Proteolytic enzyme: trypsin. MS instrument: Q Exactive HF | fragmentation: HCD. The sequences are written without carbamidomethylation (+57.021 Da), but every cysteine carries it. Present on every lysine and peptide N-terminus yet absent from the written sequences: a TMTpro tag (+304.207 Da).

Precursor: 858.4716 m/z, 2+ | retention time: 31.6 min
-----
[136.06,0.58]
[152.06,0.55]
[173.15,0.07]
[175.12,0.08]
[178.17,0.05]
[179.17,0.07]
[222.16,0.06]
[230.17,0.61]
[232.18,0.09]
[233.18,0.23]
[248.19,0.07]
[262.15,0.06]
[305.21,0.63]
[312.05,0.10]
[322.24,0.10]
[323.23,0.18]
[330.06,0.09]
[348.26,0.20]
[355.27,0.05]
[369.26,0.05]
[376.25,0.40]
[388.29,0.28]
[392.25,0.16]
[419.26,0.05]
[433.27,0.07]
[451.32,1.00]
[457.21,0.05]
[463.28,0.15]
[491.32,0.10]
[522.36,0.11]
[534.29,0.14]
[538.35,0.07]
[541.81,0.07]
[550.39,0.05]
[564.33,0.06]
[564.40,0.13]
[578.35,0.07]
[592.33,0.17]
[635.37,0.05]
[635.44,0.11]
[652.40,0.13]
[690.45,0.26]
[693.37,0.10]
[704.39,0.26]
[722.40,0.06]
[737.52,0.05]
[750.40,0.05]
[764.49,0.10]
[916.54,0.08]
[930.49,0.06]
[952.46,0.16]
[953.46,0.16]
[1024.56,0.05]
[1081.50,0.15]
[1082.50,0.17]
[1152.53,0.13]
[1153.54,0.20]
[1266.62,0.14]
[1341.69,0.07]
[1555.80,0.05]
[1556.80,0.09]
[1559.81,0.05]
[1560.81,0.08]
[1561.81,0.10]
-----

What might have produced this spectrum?
ASETGSDEAIK [99%]

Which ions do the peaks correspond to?
y1 at 451.32 | y2 at 564.40 | y3 at 635.44 | y4 at 764.49 | b1 at 376.25 | b2 at 463.28 | b3 at 592.33 | b4 at 693.37 | b5 at 750.40 | b7 at 952.46 | b8 at 1081.50 | b9 at 1152.53 | a1 at 348.26 | a3 at 564.33 | a5 at 722.40 | cleaved tag at 305.21 | b7 iso1 at 953.46 | b8 iso1 at 1082.50